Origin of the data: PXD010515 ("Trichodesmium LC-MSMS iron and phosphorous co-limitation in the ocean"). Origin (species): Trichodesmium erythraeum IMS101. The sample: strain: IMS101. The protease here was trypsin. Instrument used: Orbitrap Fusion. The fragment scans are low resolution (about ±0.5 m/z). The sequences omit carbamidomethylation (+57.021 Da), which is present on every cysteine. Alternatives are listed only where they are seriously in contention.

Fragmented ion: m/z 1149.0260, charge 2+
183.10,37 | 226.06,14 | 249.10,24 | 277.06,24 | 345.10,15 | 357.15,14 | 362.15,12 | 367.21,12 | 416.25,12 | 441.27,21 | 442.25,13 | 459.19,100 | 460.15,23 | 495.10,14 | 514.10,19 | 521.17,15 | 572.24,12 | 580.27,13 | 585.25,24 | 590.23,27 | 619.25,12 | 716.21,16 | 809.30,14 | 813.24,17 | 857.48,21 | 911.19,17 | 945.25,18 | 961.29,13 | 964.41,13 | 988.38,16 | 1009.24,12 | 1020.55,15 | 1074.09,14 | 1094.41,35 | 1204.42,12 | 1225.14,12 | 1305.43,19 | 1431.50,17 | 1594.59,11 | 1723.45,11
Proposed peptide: IYPISSEAMTQDENQMPTNK
P(correct): 0.90
Formula: C96H153N25O36S2 | Error: +1.0 ppm | Intensity explained: 43% | Order taken from the database: I1-Y2, P3-S5, S6-M9, Q11-D12, E13-Q15, T18-K20
Peak labels:
183.10,37 [n/a] | 226.06,14 [n/a] | 249.10,24 [a2] | 277.06,24 [b2] | 345.10,15 [y3-NH3] | 357.15,14 [n/a] | 362.15,12 [y3] | 367.21,12 [n/a] | 416.25,12 [n/a] | 441.27,21 [y4-H2O] | 442.25,13 [n/a] | 459.19,100 [y4] | 460.15,23 [y4 isotope] | 495.10,14 [n/a] | 514.10,19 [n/a] | 521.17,15 [n/a] | 572.24,12 [y5-H2O] | 580.27,13 [n/a] | 585.25,24 [n/a] | 590.23,27 [y5] | 619.25,12 [n/a] | 716.21,16 [n/a] | 809.30,14 [n/a] | 813.24,17 [n/a] | 857.48,21 [n/a] | 911.19,17 [n/a] | 945.25,18 [n/a] | 961.29,13 [y8] | 964.41,13 [a9] | 988.38,16 [n/a] | 1009.24,12 [n/a] | 1020.55,15 [n/a] | 1074.09,14 [n/a] | 1094.41,35 [n/a] | 1204.42,12 [y10] | 1225.14,12 [n/a] | 1305.43,19 [y11] | 1431.50,17 [n/a] | 1594.59,11 [n/a] | 1723.45,11 [y15]